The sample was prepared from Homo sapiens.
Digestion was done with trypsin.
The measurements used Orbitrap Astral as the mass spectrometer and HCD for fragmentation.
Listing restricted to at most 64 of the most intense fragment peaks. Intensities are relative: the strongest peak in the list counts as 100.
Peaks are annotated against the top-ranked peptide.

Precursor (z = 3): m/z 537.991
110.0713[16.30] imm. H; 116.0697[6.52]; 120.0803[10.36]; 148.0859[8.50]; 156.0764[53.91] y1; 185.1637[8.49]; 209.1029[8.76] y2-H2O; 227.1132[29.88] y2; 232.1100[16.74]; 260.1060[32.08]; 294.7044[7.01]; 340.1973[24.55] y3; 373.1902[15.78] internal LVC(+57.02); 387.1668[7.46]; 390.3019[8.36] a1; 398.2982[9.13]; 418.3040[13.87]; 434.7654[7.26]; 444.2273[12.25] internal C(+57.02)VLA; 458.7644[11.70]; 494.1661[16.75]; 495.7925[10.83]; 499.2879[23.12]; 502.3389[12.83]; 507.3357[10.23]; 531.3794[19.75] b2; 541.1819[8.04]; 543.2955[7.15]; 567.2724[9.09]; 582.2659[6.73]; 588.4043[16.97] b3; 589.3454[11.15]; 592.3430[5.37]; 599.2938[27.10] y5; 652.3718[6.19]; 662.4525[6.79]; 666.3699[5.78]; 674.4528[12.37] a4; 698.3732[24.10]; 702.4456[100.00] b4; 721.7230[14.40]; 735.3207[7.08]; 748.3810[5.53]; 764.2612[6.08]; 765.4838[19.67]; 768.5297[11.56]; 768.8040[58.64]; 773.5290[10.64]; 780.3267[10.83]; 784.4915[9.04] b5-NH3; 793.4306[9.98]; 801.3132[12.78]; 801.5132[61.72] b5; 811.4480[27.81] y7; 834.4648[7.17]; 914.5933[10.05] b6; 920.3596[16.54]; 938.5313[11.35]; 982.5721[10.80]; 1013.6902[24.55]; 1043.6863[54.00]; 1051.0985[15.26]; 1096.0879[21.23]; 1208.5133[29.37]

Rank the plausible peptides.
1. (+304.21)-LLGNVLVC(+57.02)VLAH (0.99)